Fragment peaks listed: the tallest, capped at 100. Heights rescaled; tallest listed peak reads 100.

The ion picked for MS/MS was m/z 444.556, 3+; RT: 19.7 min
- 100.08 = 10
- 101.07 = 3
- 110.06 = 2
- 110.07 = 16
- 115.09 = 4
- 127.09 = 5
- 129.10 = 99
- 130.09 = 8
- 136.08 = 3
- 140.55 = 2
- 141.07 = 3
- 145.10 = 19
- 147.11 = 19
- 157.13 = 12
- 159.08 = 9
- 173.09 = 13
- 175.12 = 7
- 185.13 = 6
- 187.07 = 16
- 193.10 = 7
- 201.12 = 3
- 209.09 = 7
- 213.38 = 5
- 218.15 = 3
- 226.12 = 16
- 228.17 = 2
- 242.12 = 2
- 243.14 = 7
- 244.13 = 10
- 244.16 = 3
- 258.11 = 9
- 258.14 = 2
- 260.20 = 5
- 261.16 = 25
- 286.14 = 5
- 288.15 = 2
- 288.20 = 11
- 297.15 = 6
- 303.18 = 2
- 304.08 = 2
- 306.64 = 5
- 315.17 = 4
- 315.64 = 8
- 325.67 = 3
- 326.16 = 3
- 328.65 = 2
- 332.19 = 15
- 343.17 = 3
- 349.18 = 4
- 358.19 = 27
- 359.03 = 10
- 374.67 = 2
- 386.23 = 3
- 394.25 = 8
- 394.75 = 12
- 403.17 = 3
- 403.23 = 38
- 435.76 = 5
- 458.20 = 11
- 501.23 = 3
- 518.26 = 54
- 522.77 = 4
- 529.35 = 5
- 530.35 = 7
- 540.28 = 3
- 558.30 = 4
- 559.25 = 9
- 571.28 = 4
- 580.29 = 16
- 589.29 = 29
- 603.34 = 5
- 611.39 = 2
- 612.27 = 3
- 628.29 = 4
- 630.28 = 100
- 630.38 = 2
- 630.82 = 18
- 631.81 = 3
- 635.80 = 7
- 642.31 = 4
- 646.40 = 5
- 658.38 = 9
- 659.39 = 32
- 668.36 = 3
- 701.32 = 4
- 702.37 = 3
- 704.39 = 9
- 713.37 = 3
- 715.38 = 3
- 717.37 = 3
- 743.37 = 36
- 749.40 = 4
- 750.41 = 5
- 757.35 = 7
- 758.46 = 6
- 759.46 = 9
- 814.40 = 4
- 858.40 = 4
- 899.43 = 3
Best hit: ATDRADIADAANK
Assignment confidence: 99%
Formula: C53H90N18O22; Share of listed intensity explained: 61%; Backbone bonds with an ion: 10 of 12; Precursor neutral mass: 1330.646 Da
Labelled peaks: 129.10 (y1-H2O), 130.09 (y1-NH3), 145.10 (a2), 147.11 (y1), 157.13 (IA-CO internal), 159.08 (AD-CO internal), 173.09 (b2), 185.13 (IA internal), 187.07 (AD internal), 243.14 (y2-H2O), 244.13 (y2-NH3), 258.11 (ADA internal), 261.16 (y2), 306.64 (b6-H2O²⁺), 315.17 (y3-NH3), 315.64 (b6²⁺), 332.19 (y3), 343.17 (DRA internal), 403.23 (y4), 458.20 (DRAD internal), 501.23 (y5-NH3), 518.26 (y5), 522.77 (y10²⁺), 571.28 (y6-H2O), 580.29 (y11²⁺), 589.29 (y6), 612.27 (b6-H2O), 630.28 (b6), 630.82 (y12²⁺), 702.37 (y7), 715.38 (a7), 743.37 (b7), 814.40 (b8)

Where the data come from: The sample is from Maribacter sp. MAR_2009_72. Recorded for this sample: strain: MAR_2009_72 (DSM 29384); material: cells; medium: HaHa_100V with 0.3 g/L casamino acids; treatment: galactose; dose: 2 g/L; time: harvest at OD600 0.25. For digestion, trypsin was used. The fragmentation method was HCD, and the measurements were made on Q Exactive HF.